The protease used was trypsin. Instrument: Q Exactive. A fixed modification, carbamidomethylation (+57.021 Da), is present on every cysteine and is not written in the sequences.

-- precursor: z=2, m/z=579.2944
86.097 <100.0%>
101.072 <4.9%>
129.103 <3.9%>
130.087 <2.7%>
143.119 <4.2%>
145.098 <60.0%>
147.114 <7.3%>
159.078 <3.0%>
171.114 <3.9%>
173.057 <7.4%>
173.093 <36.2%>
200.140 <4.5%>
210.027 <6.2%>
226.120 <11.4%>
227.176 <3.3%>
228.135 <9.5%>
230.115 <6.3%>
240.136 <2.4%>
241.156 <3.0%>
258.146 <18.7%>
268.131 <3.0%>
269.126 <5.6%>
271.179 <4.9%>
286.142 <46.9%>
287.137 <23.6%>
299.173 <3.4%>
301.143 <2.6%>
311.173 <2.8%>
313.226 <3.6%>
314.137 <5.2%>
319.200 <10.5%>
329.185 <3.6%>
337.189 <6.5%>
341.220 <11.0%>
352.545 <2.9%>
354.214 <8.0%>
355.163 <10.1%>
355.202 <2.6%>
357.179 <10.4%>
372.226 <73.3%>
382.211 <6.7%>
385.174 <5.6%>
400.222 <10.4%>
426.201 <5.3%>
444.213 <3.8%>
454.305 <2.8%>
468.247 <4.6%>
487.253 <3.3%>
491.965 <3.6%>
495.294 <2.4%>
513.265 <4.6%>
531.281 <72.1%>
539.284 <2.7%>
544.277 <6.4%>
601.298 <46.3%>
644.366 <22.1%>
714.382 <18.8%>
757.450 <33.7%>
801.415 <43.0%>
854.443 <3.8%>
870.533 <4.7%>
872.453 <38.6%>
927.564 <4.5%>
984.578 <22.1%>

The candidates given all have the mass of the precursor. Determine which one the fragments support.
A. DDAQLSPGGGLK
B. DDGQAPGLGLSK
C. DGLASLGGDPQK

Pick C, DGLASLGGDPQK.

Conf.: high
Ion assignments:
147.114 y1
372.226 y3
487.253 y4
544.277 y5
601.298 y6
714.382 y7
801.415 y8
872.453 y9
173.057 b2
286.142 b3
357.179 b4
444.213 b5
129.103 y1-H2O
130.087 y1-NH3
354.214 y3-H2O
355.202 y3-NH3
854.443 y9-H2O
513.265 y11-NH3 2+
268.131 b3-H2O
426.201 b5-H2O
539.284 b6-H2O
258.146 a3
329.185 a4
143.119 internal-GL-CO
159.078 internal-AS
171.114 internal-GL
226.120 internal-PQ
228.135 internal-LGG
86.097 imm L/I
101.072 imm Q